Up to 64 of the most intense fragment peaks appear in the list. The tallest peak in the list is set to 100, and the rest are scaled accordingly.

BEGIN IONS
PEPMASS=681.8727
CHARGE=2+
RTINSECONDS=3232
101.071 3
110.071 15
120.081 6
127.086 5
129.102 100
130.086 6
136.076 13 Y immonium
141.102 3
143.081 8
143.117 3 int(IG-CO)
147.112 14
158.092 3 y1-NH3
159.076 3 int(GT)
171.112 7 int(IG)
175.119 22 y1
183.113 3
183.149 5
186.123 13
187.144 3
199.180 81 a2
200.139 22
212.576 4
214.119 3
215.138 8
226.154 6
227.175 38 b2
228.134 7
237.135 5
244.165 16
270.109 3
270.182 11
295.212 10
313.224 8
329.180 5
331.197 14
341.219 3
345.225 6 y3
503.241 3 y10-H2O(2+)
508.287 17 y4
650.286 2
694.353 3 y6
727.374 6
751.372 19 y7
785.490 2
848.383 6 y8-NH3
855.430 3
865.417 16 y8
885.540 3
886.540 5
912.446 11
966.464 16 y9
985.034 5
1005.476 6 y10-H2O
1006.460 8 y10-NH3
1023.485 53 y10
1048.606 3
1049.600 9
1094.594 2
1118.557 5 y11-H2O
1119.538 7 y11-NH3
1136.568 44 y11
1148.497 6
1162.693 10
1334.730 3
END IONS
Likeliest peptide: ILIGTNGGEYGIR
Posterior probability: 99%
Formula: C60H99N17O19 | Theoretical neutral mass: 1361.7303 Da | Mass error: +0.4 ppm | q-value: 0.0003 | Protein: PQQ-dependent dehydrogenase, methanol/ethanol family (SAMN04488557_2526, A0A1I7NKL7)

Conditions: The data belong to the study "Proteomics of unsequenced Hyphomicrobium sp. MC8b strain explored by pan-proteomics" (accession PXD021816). In terms of species, the sample is from Hyphomicrobium sp. MC8b. Recorded for this sample: strain: MC8b; material: cells; medium: mineral minimal medium; time: exponential phase; genome: PRJEB40967. Digestion enzyme: trypsin. Tandem mass spectra were obtained on Q Exactive HF.